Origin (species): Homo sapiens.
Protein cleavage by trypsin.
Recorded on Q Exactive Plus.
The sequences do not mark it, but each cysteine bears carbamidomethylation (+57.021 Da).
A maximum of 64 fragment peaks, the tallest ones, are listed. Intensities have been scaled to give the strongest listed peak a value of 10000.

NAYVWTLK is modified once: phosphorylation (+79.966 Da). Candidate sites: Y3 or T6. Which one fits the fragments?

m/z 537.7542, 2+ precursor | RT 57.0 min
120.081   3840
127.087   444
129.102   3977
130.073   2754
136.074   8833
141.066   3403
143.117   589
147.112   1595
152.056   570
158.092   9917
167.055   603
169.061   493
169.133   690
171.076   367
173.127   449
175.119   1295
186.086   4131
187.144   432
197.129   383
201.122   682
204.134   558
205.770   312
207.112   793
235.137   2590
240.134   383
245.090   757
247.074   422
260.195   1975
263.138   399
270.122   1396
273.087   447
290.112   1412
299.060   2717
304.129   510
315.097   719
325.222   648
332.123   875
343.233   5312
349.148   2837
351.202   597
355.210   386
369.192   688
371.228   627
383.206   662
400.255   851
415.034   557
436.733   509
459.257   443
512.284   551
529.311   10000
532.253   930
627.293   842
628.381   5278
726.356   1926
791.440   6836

Take b3 at 349.148, y4 at 627.293 and y5 at 726.356: this evidence fits T6 and not Y3. The modification lies on T6, hence NAYVWT(+79.97)LK.

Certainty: high
Assignments: 129.102: y1-18, 136.074: imm Y, 147.112: y1, 158.092: a2, 169.061: b2-17, 186.086: b2, 260.195: y2, 263.138: int(YV), 332.123: b3-17, 343.233: y3-98, 349.148: b3, 529.311: y4-98, 627.293: y4, 628.381: y5-98, 726.356: y5, 791.440: y6-98